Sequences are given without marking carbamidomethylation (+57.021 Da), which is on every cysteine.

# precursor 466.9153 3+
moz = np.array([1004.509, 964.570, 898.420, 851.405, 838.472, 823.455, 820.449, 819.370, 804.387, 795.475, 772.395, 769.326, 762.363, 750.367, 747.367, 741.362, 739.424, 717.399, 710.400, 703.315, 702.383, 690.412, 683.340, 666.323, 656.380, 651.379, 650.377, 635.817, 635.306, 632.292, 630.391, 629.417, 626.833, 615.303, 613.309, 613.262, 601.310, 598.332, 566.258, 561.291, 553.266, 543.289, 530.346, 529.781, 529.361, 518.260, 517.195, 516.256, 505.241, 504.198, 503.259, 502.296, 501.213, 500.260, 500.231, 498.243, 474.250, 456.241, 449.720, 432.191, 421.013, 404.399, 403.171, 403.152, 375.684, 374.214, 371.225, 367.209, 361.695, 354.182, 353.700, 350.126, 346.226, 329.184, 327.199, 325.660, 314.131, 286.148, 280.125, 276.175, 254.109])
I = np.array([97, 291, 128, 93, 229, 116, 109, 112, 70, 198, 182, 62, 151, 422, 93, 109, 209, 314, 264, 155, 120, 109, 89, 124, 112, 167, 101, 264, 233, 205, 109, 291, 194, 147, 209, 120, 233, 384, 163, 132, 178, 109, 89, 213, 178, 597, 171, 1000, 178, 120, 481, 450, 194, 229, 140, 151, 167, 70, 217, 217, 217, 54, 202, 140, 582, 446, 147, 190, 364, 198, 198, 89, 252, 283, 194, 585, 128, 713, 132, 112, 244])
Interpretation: MRDIPHFIGGQK
Probability: 90%
Mods: none
Molecular formula: C62H99N19O16S
Calculated monoisotopic mass: 1397.7238 Da
Precursor mass error: +0.2 ppm
Share of listed intensity explained: 17%
Source protein: methylmalonate-semialdehyde dehydrogenase (CoA acylating) (iolA, A0A0H3C960)
Location: 2-13
Organism: Caulobacter vibrioides
Measured neutral mass: 1397.724 Da
Order not fixed by the main ion series: M1-D3, I8-K12
Peak assignments: 502.30 y5, 403.17 b3, 516.26 b4, 613.31 b5, 750.37 b6, 375.68 b6++, 498.24 b4-H2O

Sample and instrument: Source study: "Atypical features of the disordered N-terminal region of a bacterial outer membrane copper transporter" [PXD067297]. Material from Caulobacter vibrioides NA1000 was analysed. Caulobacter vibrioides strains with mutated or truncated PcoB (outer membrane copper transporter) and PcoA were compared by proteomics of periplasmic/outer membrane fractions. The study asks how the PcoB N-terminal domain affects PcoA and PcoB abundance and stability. Protease used: trypsin. Spectra were acquired on timsTOF Pro.